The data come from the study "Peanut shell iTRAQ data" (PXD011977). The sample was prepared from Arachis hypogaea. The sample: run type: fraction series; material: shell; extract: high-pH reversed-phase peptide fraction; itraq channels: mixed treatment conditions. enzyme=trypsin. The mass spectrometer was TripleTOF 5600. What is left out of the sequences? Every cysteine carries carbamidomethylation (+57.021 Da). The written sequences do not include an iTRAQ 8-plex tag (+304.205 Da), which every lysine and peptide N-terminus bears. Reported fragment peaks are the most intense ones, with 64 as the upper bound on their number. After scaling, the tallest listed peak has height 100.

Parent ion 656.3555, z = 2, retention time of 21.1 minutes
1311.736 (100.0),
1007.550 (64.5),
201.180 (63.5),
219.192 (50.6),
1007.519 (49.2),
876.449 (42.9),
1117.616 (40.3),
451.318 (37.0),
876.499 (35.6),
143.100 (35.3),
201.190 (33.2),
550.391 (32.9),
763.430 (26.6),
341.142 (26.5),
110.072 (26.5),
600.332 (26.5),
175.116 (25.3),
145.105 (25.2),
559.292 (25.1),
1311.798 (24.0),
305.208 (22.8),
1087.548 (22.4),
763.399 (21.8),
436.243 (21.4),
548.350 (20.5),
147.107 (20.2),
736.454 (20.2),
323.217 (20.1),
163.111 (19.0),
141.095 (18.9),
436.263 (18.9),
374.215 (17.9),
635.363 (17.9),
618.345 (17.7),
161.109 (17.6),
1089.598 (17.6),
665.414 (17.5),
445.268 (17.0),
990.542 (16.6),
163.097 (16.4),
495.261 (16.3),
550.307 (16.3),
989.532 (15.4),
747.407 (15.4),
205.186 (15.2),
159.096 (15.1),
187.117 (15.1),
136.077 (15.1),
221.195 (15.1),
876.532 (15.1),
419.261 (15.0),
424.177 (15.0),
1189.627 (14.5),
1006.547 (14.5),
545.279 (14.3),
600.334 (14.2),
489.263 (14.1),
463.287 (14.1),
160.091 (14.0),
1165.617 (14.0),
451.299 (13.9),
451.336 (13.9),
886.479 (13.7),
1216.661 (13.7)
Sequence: MLVTTVGMR, 85%
Modifications: only the fixed ones
Formula: C49[13C]7H102N15[15N]O15S2
Explained intensity: 16%
Bonds covered: 3 of 8
Order taken from the database: V3-M8
Annotation: 175.116 -> y1, 305.208 -> cleaved tag, 436.243 -> b1, 545.279 -> y5-H2O, 763.399 -> y7, 876.499 -> y8, 1311.736 -> precursor